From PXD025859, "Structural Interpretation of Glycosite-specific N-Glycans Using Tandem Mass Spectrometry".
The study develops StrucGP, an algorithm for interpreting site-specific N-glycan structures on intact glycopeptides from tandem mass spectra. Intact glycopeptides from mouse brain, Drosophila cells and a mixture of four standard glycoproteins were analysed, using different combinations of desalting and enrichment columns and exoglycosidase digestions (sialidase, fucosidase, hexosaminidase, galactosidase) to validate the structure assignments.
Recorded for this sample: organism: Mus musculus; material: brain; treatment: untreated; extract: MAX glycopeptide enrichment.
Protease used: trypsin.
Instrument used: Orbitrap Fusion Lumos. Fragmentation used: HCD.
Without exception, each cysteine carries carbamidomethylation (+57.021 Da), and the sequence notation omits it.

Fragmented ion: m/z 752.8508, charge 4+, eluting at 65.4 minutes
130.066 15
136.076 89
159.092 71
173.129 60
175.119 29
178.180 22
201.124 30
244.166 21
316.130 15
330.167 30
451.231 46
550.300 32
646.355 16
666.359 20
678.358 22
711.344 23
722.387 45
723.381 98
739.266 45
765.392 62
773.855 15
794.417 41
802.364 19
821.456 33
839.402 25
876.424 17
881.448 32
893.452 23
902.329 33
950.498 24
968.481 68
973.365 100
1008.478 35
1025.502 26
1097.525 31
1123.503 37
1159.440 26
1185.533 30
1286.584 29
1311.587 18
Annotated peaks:
y2 +PK: 244.17
y6: 711.34
y7 +Q: 839.40
y9 +SV: 1025.50
y10 +C: 1185.53
y11 +T: 1286.58
y13(2+) +PY: 773.86
y14(2+) +G: 802.36
b2 +SI: 201.12
b3 +E: 330.17
y9-17: 1008.48
a2: 173.13
immonium Y: 136.08
Matches:
1) SIEIQNVDVYDEGPYTCSVQTDNHPK (fairly high, 90%)
Chemical formula: C128H194N34O48S
Intensity explained: 30%
Cleavages seen: 10 of 25
Measured neutral mass: 3007.374 Da
Peptide ends: one end was not made by the enzyme